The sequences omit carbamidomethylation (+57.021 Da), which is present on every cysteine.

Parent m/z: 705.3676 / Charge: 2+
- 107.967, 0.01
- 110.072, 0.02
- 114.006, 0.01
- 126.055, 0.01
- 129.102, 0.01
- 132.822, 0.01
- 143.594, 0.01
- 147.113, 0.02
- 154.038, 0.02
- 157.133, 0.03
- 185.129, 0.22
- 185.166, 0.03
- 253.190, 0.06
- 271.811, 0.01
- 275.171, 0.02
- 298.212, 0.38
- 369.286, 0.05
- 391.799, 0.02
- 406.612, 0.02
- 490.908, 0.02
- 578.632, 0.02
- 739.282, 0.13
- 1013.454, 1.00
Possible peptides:
  IALVPPNEEGDQK (90%)
Mods: none; Formula: C61H100N16O22; Monoisotopic mass: 1408.7198 Da; Explained intensity: 78%; Cleavages seen: 5 of 12; From protein: GH11711p (CG17093, Q9VKT1); Taxon: Drosophila melanogaster; Measured neutral mass: 1408.721 Da; Order not fixed by the main ion series: I1-A2, P5-D11
Assigned peaks: y(1) at 147.113; y(2) at 275.171; y(9) at 1013.454; b(2) at 185.129; b(3) at 298.212; y(1)-H2O at 129.102; a(2) at 157.133

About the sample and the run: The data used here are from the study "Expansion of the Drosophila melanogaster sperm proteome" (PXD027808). The sample was obtained from Drosophila melanogaster. Experimental condition: strain: w1118; material: sperm from seminal vesicles; time: 7 days old; medium: cornmeal medium. Digestion of the proteins employed trypsin. Data acquired on Q Exactive.